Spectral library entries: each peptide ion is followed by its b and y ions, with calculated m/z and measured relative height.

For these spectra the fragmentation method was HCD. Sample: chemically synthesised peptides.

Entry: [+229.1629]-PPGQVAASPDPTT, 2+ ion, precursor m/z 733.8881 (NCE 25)
221.11	4	y2
318.17	91	y3
433.19	5	y4
530.25	62	y5
609.36	7	b4
617.28	32	y6
688.31	5	y7
708.42	17	b5
759.35	3	y8
779.46	24	b6
850.50	49	b7
858.42	1	y9
937.53	100	b8
1149.61	70	b10

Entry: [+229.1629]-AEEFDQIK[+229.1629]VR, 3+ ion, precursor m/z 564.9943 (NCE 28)
175.12	12	y1
301.21	1	b1
316.23	1	y3++
430.25	4	b2
436.80	100	y5++
494.31	1	y6++
567.85	13	y7++
631.45	1	y3
632.37	4	y8++
696.89	3	y9++
706.36	2	b4
710.40	8	b8++
759.93	9	b9++
821.39	24	b5
949.45	2	b6

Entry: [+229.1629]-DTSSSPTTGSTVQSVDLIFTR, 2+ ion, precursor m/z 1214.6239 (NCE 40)
175.12	35	y1
276.17	8	y2
345.20	51	b1
423.24	13	y3
446.24	24	b2
533.28	28	b3
536.32	8	y4
620.31	35	b4
649.40	100	y5
707.34	43	b5
764.43	13	y6
804.39	3	b6
863.50	4	y7
905.44	14	b7
950.53	9	y8
1006.49	7	b8
1063.51	8	b9
1078.59	7	y9
1150.54	7	b10
1177.66	8	y10
1251.59	7	b11
1278.71	6	y11
1350.66	6	b12
1365.74	4	y12
1422.76	11	y13
1523.81	5	y14
1624.85	4	y15
1721.91	12	y16
1779.84	3	b16
1808.94	3	y17

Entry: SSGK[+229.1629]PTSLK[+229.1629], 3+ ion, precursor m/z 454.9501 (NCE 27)
175.07	8	b2
232.09	5	b3
295.18	25	b4++
343.71	8	b5++
376.28	37	y1
387.75	100	y5++
394.23	9	b6++
437.75	7	b7++
489.36	23	y2
566.38	4	y6++
576.39	42	y3
589.35	91	b4
594.89	11	y7++
677.44	22	y4
774.49	54	y5

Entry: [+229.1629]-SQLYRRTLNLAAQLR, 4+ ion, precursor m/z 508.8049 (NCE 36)
175.12	50	y1
244.15	4	y4++
288.20	14	y2
345.21	4	b6+++
416.26	25	y3
416.59	4	b8+++
445.26	36	b2
454.60	21	b9+++
487.30	100	y4
492.29	18	b10+++
515.97	29	b11+++
539.65	25	b12+++
558.34	82	b3
582.34	46	b13+++
620.03	11	b14+++
624.37	7	b8++
671.42	14	y6
681.40	11	b9++
721.41	4	b4
773.46	4	b11++
785.46	7	y7
808.98	7	b12++
873.00	7	b13++

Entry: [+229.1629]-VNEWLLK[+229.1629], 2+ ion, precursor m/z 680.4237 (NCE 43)
329.24	56	b1
376.28	92	y1
443.28	46	b2
489.36	69	y2
572.32	100	b3
602.44	41	y3
758.40	70	b4
788.52	28	y4
871.49	52	b5
917.57	10	y5
984.57	17	b6
1031.61	18	y6

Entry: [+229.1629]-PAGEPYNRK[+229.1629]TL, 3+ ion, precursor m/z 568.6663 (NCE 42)
132.10	3	y1
233.15	3	y2
327.22	1	b1
373.76	3	y4++
398.26	18	b2
430.78	5	y5++
455.28	31	b3
512.31	2	y6++
557.80	5	b8++
560.84	64	y7++
584.32	100	b4
590.41	17	y3
625.36	2	y8++
653.87	6	y9++
681.38	11	b5
689.39	7	y10++
844.44	3	b6
860.55	2	y5
958.48	3	b7
1114.58	2	b8
1120.67	10	y7
1306.73	2	y9
1377.77	4	y10

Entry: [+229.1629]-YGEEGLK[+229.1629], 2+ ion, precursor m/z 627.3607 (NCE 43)
376.28	100	y1
393.23	49	b1
450.26	26	b2
489.36	20	y2
546.38	70	y3
579.30	60	b3
675.42	31	y4
708.34	41	b4
765.36	45	b5
804.47	8	y5
861.49	49	y6
878.45	18	b6

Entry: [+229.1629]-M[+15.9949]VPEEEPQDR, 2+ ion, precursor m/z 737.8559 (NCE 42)
175.12	97	y1
290.15	7	y2
377.21	35	b1
418.20	2	y3
476.27	12	b2
500.22	2	y8++
515.26	100	y4
644.30	23	y5
702.37	2	b4
773.34	16	y6
831.41	3	b5
902.39	5	y7
960.45	2	b6
999.44	39	y8
1098.51	10	y9

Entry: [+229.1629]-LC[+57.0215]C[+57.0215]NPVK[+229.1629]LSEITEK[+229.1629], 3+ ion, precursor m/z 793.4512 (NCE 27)
343.25	42	b1
376.28	52	y1
503.28	12	b2
505.32	24	y2
606.37	49	y3
663.32	7	b3
665.87	87	b7++
703.44	22	y8++
719.45	45	y4
722.41	100	b8++
765.93	64	b9++
777.36	36	b4
801.50	61	y10++
830.45	83	b10++
848.49	22	y5
858.52	16	y11++
886.99	46	b11++
935.52	37	y6
937.52	21	b12++
938.53	19	y12++
973.48	10	b6
1002.04	18	b13++
1018.55	25	y13++
1048.61	23	y7

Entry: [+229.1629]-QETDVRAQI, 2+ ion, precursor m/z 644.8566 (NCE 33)
260.16	2	y2
358.23	8	b1
479.76	11	b6++
487.27	7	b2
515.28	3	b7++
579.31	9	b8++
586.37	100	y5
588.32	92	b3
701.39	1	y6
703.35	92	b4
802.41	7	b5
931.48	4	y8